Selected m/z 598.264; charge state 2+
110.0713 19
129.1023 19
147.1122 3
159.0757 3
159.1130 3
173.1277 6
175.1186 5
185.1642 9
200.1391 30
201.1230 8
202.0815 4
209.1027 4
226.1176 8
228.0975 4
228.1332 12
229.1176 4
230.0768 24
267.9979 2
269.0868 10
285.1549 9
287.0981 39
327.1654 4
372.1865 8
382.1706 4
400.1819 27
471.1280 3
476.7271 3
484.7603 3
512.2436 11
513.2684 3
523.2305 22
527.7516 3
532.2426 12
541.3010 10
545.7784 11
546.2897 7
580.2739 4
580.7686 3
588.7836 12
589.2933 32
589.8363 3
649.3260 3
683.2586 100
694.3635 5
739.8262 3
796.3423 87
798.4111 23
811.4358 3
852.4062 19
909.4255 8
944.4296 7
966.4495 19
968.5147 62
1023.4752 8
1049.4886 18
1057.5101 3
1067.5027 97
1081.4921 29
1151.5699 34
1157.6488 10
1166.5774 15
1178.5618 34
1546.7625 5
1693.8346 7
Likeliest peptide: (+57.02)-DGGLIC(+57.02)TSC(+57.02)R
Chance of being right: 55%
Other contenders: D(+57.02)GGLIC(+57.02)TSC(+57.02)R (confidence 30%)
Positional isomers that this scan does not fully resolve.
Protein: Coronin-1A (CORO1A, P31146); Protein's organism: Homo sapiens
Interpreted peaks, taking the likeliest candidate:
110.0713 19 unassigned
129.1023 19 unassigned
147.1122 3 unassigned
159.0757 3 unassigned
159.1130 3 unassigned
173.1277 6 unassigned
175.1186 5 y1
185.1642 9 unassigned
200.1391 30 unassigned
201.1230 8 unassigned
202.0815 4 a2
209.1027 4 unassigned
226.1176 8 unassigned
228.0975 4 unassigned
228.1332 12 int. GGL
229.1176 4 unassigned
230.0768 24 b2
267.9979 2 unassigned
269.0868 10 b3-H2O
285.1549 9 unassigned
287.0981 39 b3
327.1654 4 unassigned
372.1865 8 a4
382.1706 4 b4-H2O
400.1819 27 b4
471.1280 3 unassigned
476.7271 3 unassigned
484.7603 3 unassigned
512.2436 11 y9²⁺
513.2684 3 b5
523.2305 22 y4
527.7516 3 unassigned
532.2426 12 unassigned
541.3010 10 unassigned
545.7784 11 unassigned
546.2897 7 unassigned
580.2739 4 unassigned
580.7686 3 unassigned
588.7836 12 unassigned
589.2933 32 unassigned
589.8363 3 unassigned
649.3260 3 unassigned
683.2586 100 y5
694.3635 5 unassigned
739.8262 3 unassigned
796.3423 87 y6
798.4111 23 unassigned
811.4358 3 unassigned
852.4062 19 unassigned
909.4255 8 y7
944.4296 7 unassigned
966.4495 19 y8
968.5147 62 unassigned
1023.4752 8 y9
1049.4886 18 unassigned
1057.5101 3 unassigned
1067.5027 97 unassigned
1081.4921 29 unassigned
1151.5699 34 unassigned
1157.6488 10 unassigned
1166.5774 15 unassigned
1178.5618 34 unassigned
1546.7625 5 unassigned
1693.8346 7 unassigned

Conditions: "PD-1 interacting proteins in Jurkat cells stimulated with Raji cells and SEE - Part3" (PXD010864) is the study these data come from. Species sampled: Homo sapiens. Affinity purification-mass spectrometry of Twin-Strep-tagged PD-1 expressed in Jurkat T cells to define the PD-1 interactome after contact with Raji B cells, with or without PD-L1 and the superantigen SEE. Cells were lysed before or 2 and 5 min after contact, with untagged PD-1 Jurkat cells as specificity controls, in three biological replicates. The runs here are peak lists from data-dependent runs used for spectral library building. Recorded for this sample: strain: Jurkat T cells with Raji B cells; material: cell lysate; extract: Strep-Tactin affinity purification of PD-1 complexes. The digest was prepared with trypsin. Tandem mass spectra were obtained on Orbitrap Fusion Lumos. The peak lists were processed by MaxQuant, which moves fragments of known charge to their 1+ m/z.